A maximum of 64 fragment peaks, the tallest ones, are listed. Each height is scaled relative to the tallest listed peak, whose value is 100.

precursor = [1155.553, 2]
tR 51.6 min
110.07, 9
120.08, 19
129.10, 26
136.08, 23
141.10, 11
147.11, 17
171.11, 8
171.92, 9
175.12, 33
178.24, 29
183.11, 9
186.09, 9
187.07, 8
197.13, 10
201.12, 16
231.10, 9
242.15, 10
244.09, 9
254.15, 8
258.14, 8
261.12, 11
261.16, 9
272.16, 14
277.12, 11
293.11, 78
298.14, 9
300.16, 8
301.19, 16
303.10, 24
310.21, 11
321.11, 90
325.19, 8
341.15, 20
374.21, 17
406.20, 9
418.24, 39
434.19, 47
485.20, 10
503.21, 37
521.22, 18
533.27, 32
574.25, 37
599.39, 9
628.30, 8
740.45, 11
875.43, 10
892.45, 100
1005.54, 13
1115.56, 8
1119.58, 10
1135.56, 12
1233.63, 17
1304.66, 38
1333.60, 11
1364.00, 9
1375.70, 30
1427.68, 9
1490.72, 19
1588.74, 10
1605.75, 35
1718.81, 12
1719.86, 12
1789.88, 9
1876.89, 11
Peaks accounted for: [(136.08, "immonium Y"), (175.12, "y1"), (183.11, "int LS-18"), (186.09, "int AN"), (187.07, "int DA"), (201.12, "int LS"), (254.15, "int LSA-18"), (261.12, "int PY"), (272.16, "int LSA"), (293.11, "a2"), (300.16, "int AID"), (303.10, "b2-18"), (321.11, "b2"), (325.19, "int NLP"), (374.21, "int LPY"), (406.20, "a3"), (418.24, "y3"), (434.19, "b3"), (503.21, "b4-18"), (521.22, "b4"), (533.27, "y4"), (574.25, "b5-18"), (875.43, "y7-17"), (892.45, "y7"), (1005.54, "y8"), (1119.58, "y9"), (1233.63, "y10"), (1304.66, "y11"), (1375.70, "y12"), (1490.72, "y13"), (1588.74, "y14-17"), (1605.75, "y14"), (1789.88, "y16"), (1876.89, "y17")]
Best hit: [+42.0106]-DYLSAIDDAANNLPYVDKDR
How sure: 85%
Close rivals: none in contention
PTMs: acetylation on the N-terminus | Elemental formula: C100H152N26O37 | Calculated monoisotopic mass: 2309.0812 Da | Share of listed intensity explained: 71% | Bond coverage: 14 of 19 | Residues the ladder does not order: D1-Y2, A5-I6, P14-V16, K18-D19

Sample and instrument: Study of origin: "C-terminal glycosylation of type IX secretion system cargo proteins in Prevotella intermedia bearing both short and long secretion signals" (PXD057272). Derived from Prevotella intermedia ATCC 25611 = DSM 20706. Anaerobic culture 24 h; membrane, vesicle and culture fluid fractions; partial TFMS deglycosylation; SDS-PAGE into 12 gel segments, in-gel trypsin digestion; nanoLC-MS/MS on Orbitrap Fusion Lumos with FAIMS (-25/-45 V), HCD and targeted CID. The proteins were cleaved with trypsin. The data come from Orbitrap Fusion Lumos.